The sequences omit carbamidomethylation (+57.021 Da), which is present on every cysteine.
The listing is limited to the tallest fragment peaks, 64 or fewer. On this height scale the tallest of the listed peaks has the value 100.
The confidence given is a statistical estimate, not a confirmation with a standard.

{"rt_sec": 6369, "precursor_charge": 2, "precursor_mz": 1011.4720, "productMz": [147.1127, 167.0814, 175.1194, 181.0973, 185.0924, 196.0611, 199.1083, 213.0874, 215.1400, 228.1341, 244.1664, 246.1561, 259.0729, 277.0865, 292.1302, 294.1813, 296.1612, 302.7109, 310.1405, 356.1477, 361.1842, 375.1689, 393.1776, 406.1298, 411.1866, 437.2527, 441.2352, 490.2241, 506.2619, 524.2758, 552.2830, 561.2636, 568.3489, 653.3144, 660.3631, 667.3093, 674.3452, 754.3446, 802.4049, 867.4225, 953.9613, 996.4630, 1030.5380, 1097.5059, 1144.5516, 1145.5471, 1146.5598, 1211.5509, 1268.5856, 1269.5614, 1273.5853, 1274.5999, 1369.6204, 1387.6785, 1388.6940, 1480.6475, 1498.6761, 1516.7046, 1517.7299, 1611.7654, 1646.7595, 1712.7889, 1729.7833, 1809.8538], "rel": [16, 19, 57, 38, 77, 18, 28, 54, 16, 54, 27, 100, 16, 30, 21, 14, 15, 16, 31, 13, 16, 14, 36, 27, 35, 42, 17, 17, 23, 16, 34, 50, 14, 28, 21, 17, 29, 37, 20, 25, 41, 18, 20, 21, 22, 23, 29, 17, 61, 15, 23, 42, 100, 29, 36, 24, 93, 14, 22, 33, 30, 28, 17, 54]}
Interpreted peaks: 175.1194 -> y1; 181.0973 -> int PT-H2O; 185.0924 -> a2; 199.1083 -> int PT; 213.0874 -> b2; 215.1400 -> int TL; 292.1302 -> b3-H2O; 296.1612 -> int PPT; 310.1405 -> b3; 393.1776 -> b4-H2O; 411.1866 -> b4; 437.2527 -> y3; 441.2352 -> int PTLE; 506.2619 -> b5-H2O; 524.2758 -> b5; 552.2830 -> y4; 653.3144 -> b6; 667.3093 -> y5; 754.3446 -> y6; 867.4225 -> y7; 953.9613 -> y17^2; 996.4630 -> y8; 1097.5059 -> y9; 1211.5509 -> y10; 1268.5856 -> b12; 1369.6204 -> y12; 1480.6475 -> y13-H2O; 1498.6761 -> y13; 1611.7654 -> y14; 1712.7889 -> y15; 1809.8538 -> y16
Peptide candidates: {"DPPTLETGNTELSDDYVR": 0.99}
Precursor mass error: +3.4 ppm
From protein: Endoplasmic reticulum lectin 1 (CELE_Y105E8A.2, Q9NF22)
Observed mass: 2020.929 Da
Another precursor seems to contribute: VQM[Oxidation]EELEDNLQIAEDAR (2+, m/z 1009.97): 228.1341 -> b2; 246.1561 -> y2; 361.1842 -> y3; 375.1689 -> b3; 490.2241 -> y4; 561.2636 -> y5; 674.3452 -> y6; 802.4049 -> y7

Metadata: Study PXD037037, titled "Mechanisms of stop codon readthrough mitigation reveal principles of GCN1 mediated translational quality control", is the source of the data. The study's record names Caenorhabditis elegans and Homo sapiens. The study examines how metazoan cells clear proteins made by stop codon readthrough into the 3′UTR, involving the BAG6 chaperone complex and the ribosome collision sensor GCN1. Proteomics covers affinity pull-downs (GFP-Trap interactome and mRNA pull-down of a YFP reporter) from C. elegans and samples from human HEK293 cells. Enzymatic digestion was performed using trypsin. Instrument: Q Exactive HF; fragmentation: HCD.